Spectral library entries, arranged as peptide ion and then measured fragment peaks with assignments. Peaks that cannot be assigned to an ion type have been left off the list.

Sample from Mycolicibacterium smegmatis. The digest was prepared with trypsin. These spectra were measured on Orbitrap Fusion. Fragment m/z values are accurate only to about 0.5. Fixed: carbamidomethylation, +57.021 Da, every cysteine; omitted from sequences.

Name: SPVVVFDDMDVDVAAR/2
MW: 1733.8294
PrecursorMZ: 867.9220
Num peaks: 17
157.1 48 a2
175.2 67 y1
185.1 70 b2
229.2 24 y2-NH3
284.1 100 b3
355.3 30 a4
383.1 67 b4
398.3 22 y4-H2O
416.3 51 y4
531.3 22 y5
630.3 35 y6
876.4 20 y8
991.6 21 y9
1106.6 23 y10
1253.6 63 y11
1254.6 23 y11+i
1352.7 39 y12
Probability: 0.99

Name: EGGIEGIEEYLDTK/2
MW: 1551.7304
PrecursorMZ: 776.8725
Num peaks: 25
129.2 19 y1-H2O
130.1 19 y1-NH3
147.0 19 y1
159.1 21 a2
169.1 26 b2-H2O
187.1 24 b2
226.0 14 b3-H2O
244.1 42 b3
248.1 46 y2
329.2 37 a4
339.1 49 b4-H2O
357.1 30 b4
363.1 54 y3
458.3 33 y4-H2O or a5
468.3 19 b5-H2O
476.3 44 y4
639.3 36 y5
879.4 12 y7-H2O
897.4 51 y7
898.4 18 y7+i
1010.5 15 y8
1067.5 100 y9
1068.4 23 y9+i
1196.5 39 y10
1197.5 11 y10+i
Probability: 0.99

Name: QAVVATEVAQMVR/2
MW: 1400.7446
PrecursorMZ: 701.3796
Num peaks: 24
157.1 12 y1-H2O
172.1 22 a2
175.1 64 y1
182.0 30 b2-H2O
200.2 47 b2
281.2 26 b3-H2O
282.2 31 b3-NH3
299.1 55 b3
380.3 17 b4-H2O
381.1 18 b4-NH3
452.2 16 b5-NH3
604.3 23 y5
703.4 28 y6
832.5 21 y7
933.5 85 y8
934.4 26 y8+i
986.5 12 y9-H2O
1004.5 100 y9
1005.5 34 y9+i
1103.6 66 y10
1104.6 23 y10+i
1128.7 21 b11
1202.8 26 y11
1203.9 18 y11+i
Probability: 0.99